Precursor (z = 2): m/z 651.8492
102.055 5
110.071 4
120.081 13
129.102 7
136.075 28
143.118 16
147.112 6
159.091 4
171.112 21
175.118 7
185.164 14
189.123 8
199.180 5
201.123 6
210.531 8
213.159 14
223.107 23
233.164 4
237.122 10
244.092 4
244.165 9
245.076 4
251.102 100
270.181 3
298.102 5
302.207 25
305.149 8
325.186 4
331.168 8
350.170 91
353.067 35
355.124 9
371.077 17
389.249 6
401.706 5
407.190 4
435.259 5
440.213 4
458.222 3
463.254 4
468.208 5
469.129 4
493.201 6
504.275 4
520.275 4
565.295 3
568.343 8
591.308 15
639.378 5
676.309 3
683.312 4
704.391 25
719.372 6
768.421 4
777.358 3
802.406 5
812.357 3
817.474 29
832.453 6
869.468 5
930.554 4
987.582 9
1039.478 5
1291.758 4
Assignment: EDAGLLLSDTLR (firm, 99%)
Cleavages seen: 9 of 11
Protein match: hydroxyacid-oxoacid transhydrogenase (LOC116290005, A0A6P8HB39)
Position in protein: 404-415
Ion assignments: {"817.47": "y7", "704.39": "y6", "591.31": "y5", "987.58": "y9", "355.12": "b4-H2O", "175.12": "y1", "389.25": "y3", "298.10": "b3-H2O", "102.06": "a1", "468.21": "b5-H2O", "245.08": "b2", "930.55": "y8", "504.28": "y4"}

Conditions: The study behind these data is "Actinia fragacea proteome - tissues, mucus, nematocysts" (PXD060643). Sampled organism(s): Actinia fragacea. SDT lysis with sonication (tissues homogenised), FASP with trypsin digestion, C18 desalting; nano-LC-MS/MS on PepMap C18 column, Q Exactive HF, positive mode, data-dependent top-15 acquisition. Sample details: material: nematocysts; extract: SDT buffer protein extract, trypsin digest. The protein sample was treated with trypsin for digestion. Measured on Q Exactive HF.